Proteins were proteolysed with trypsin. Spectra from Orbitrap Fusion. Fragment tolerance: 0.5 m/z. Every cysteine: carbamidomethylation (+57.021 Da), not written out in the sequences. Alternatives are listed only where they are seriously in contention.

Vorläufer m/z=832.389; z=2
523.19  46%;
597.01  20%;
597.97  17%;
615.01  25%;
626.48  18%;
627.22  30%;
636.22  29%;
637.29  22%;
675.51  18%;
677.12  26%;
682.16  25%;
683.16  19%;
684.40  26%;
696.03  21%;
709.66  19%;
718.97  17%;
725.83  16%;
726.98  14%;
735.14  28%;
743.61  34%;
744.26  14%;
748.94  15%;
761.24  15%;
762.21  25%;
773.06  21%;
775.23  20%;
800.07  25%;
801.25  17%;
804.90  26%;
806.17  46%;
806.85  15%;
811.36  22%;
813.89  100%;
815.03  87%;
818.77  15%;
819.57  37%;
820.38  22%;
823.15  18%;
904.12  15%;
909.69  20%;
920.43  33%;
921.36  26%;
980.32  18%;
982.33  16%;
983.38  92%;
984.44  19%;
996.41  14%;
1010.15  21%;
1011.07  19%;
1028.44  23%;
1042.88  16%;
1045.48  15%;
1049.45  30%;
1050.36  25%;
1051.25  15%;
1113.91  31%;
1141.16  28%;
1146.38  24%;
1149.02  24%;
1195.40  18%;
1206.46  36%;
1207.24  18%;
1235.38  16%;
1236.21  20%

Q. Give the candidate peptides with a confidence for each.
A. EGQNWEGQVLNDFK
Confidence: high

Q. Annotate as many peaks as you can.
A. y4 (523.19); y8 (920.43); y9 (1049.45); y5 (636.22); y9 M+1 (1050.36); b5 (615.01); b9 (1028.44); y10 (1235.38); b6 (744.26)

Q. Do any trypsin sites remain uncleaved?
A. Count: 0.